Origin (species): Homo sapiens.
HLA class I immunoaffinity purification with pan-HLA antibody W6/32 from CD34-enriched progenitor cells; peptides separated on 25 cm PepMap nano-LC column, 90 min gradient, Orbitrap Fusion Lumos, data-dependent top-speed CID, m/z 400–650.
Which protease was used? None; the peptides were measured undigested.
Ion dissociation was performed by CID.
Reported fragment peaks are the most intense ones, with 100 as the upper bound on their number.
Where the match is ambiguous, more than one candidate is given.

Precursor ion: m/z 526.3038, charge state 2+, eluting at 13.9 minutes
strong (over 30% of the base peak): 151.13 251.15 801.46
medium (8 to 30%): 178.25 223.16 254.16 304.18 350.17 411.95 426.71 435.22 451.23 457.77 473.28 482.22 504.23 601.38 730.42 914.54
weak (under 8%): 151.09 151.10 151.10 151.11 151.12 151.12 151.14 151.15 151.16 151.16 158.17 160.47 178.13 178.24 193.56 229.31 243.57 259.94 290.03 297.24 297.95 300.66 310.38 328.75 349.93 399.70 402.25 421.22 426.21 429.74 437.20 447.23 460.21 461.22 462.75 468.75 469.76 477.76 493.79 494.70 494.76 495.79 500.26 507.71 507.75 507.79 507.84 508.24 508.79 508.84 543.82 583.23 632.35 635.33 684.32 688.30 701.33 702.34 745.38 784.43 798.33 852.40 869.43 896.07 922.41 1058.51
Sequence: HLAEKALNR (prob. 0.99)
Modified residues: none
Molecular formula: C45H78N16O13
Bond coverage: 6 of 8
Source protein: YLP motif-containing protein 1 (YLPM1, P49750)
Protein positions: 2134-2142
Taxon: Homo sapiens
Precursor neutral mass: 1050.593 Da
Peaks accounted for: 402.25 = y3, 473.28 = y4, 601.38 = y5, 730.42 = y6, 801.46 = y7, 914.54 = y8, 457.77 = y8++, 251.15 = b2, 451.23 = b4, 784.43 = y7-NH3, 304.18 = b3-H2O, 632.35 = b6-H2O, 223.16 = a2
Probable co-eluting peptide: KAYHNSPAY/2 at m/z 525.75, with 350.17 = y3, 437.20 = y4, 500.26 = b4, 688.30 = y6, 869.43 = b8, 922.41 = y8